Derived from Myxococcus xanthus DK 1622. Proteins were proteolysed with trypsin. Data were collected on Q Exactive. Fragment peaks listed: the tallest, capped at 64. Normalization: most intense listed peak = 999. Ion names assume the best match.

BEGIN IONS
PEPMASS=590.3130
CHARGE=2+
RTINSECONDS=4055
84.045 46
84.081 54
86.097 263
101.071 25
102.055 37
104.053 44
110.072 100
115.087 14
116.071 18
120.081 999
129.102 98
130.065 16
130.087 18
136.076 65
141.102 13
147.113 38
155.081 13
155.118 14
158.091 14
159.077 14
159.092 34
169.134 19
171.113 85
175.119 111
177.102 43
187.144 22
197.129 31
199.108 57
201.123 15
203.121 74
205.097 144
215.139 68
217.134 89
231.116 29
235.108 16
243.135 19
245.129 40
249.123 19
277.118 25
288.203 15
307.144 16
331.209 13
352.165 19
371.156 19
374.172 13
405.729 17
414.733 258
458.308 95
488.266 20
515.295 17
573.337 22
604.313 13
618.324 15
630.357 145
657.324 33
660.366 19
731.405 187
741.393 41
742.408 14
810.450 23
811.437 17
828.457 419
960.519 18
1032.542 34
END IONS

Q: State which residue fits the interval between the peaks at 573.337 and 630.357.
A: Taking the difference yields 57.020, in agreement with glycine (G), residue mass 57.021.

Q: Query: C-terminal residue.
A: The residue is arginine (R).

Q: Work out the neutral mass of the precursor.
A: The calculation (m/z − 1.00728) × 2 returns 1178.611 Da.

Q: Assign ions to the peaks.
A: 120.08 -> Imm-F; 828.46 -> y8; 86.10 -> Imm-L/I; 414.73 -> y8^2; 731.41 -> y7; 630.36 -> y6; 205.10 -> b2; 175.12 -> y1; 458.31 -> y4; 217.13 -> FP-CO internal; 171.11 -> AV internal; 199.11 -> PT internal; 177.10 -> a2; 245.13 -> FP internal; 1032.54 -> y10; 810.45 -> y8-H2O; 573.34 -> y5; 488.27 -> y9^2; 352.17 -> b3; 371.16 -> PTGD internal; 811.44 -> y8-NH3; 405.73 -> y8-H2O^2; 288.20 -> y2; 158.09 -> y1-NH3; 159.08 -> TG internal

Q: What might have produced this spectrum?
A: FGFPTGDAVLR [0.99]

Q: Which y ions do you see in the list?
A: y1, y2, y4, y5, y6, y7, y8, y9 and y10.

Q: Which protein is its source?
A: Diguanylate cyclase (MXAN_5347, Q1D1H6), residues 99 to 109.

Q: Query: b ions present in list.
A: b2 and b3.

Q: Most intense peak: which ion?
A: m/z 120.081, ion Imm-F, the immonium ion of phenylalanine.